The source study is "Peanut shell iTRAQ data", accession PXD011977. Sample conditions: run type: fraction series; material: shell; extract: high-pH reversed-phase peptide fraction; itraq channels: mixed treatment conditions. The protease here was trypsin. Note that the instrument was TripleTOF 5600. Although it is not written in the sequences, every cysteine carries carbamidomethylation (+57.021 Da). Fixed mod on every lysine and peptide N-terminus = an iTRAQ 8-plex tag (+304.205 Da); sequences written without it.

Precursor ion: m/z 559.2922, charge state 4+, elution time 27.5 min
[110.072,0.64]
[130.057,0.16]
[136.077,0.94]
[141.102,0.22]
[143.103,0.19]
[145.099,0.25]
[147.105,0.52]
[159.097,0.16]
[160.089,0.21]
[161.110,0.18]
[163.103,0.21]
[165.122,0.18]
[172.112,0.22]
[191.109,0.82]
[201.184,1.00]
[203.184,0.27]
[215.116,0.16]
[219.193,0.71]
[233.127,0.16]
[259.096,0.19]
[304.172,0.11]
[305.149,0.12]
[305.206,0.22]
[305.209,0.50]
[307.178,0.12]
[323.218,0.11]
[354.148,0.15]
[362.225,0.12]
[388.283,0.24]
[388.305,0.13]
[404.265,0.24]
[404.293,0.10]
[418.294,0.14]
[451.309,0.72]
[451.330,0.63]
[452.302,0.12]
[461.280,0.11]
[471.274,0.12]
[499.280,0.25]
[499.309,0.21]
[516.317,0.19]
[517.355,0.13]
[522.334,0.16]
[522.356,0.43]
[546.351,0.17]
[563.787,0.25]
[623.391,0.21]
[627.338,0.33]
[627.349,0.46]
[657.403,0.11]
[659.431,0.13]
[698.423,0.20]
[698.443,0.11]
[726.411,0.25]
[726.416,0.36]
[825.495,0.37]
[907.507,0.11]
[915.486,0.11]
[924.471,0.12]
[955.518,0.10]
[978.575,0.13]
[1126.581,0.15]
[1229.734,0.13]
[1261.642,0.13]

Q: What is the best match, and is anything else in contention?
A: GHQVVEDGYEFFAK
Probability: 99%

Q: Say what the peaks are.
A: 136.077 (imm(Y)), 451.309 (y1), 110.072 (imm(H)), 305.209 (intact tag), 627.349 (b3), 522.356 (y2), 825.495 (b5), 726.416 (b4), 499.280 (b2), 563.787 (b8^2), 698.423 (a4), 1126.581 (b8), 362.225 (b1)

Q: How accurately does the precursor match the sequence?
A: The calculated m/z comes out at 559.2980, for an error of -10.4 ppm.

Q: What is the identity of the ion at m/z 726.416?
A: m/z 726.416, ion b4, the first 4 residues (GHQV), charge 1+.